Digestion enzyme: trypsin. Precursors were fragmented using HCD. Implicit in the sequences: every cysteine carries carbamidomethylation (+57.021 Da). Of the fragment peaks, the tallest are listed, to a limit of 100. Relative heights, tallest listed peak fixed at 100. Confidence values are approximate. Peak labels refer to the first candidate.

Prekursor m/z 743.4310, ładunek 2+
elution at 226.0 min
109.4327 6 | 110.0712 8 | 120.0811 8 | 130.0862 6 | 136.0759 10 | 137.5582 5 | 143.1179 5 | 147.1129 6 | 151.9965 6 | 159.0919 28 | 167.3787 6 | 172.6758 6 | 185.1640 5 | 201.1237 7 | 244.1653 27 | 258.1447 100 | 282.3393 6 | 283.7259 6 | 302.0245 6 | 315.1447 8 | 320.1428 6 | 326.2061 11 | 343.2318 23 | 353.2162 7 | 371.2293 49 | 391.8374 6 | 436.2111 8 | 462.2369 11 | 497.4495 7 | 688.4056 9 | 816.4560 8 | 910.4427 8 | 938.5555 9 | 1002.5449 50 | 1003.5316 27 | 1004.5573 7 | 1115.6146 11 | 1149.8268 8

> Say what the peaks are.
258.1447 (b3); 1002.5449 (y8); 371.2293 (b4); 159.0919 (imm W); 244.1653 (y2); 343.2318 (a4); 462.2369 (y4); 688.4056 (y6); 315.1447 (WQ internal); 816.4560 (y7); 353.2162 (b4-H2O); 147.1129 (y1); 130.0862 (y1-NH3)

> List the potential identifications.
SGLLLWQLLM(ox)APK
Probability correct: 99%

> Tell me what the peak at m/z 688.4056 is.
The peak at m/z 688.4056 is assigned to y6, which represents the last 6 residues (LLMAPK), charge 1+.

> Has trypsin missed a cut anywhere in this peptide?
None.

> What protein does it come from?
Probable E3 ubiquitin-protein ligase HECTD4 (HECTD4, Q9Y4D8), residues 314 to 326.